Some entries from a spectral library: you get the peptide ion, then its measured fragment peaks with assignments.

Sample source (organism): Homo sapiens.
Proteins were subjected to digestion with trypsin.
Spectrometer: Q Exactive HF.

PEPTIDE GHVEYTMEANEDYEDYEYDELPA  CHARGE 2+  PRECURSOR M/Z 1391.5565
195.089 11 b2+
204.086 93
216.193 11
245.076 29 internal ED
251.103 17 internal DY-CO
265.117 10 internal YT
279.097 37 internal DY
293.112 12 internal EY
294.156 15 b3+
300.191 19 y3+
302.495 10
330.899 9
358.157 10 internal DEL
366.140 100
390.130 9 internal EDY-H2O
408.141 63 internal EDY
423.195 13 b4+
537.178 12 internal EDYE
586.265 11 b5+
686.239 12
687.307 11 b6+
815.272 15
818.343 11 b7+
936.515 42
947.388 53 b8+
1018.430 50 b9+
1019.419 12
1132.489 13 b10+
1261.506 40 b11+
1376.521 36 b12+
1539.609 43 b13+
1540.572 17
1668.623 37 b14+
1783.682 30 b15+
1946.724 31 b16+
2075.745 16 b17+
2076.796 26
2596.975 35
ID confidence: 99%

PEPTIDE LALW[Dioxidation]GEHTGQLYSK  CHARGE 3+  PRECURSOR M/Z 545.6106
114.042 5
120.081 28
127.086 5
129.102 50 y1-H2O+
130.065 51
130.086 23 y1-NH3+
131.118 5
132.081 6
136.076 98 imm. Y
145.060 7
145.097 16
147.112 33 y1+
157.133 95 a2+
159.091 95 imm. W
170.059 20
173.092 16
173.128 5
174.054 11
175.119 14
185.091 5
185.128 57 b2+
216.134 14 y2-H2O+
232.140 5
234.144 46 y2+
248.159 25
250.017 20
274.120 11
302.494 13
303.177 20
318.024 19
341.159 12
345.226 5
397.207 21 y3+
416.261 31
487.024 7
510.290 5 y4+
515.330 29
560.270 5 y10++
560.776 6 y10++ iso1
586.366 20
630.393 6
643.388 68
651.785 5
660.796 8 y11-NH3++
669.305 14 y11++
695.371 20 y6+
704.348 6
706.346 6
716.844 6 y12-H2O++
717.338 14 y12-NH3++
725.849 31 y12++
730.422 100
752.361 6 y13-H2O++
761.370 27 y13++
762.809 7
796.423 22 y7+
821.347 5
916.499 31
933.478 22 y8+
1012.466 5
1054.502 6
1119.544 12 y10+
1120.531 11
1125.534 6 b10+
ID confidence: 90%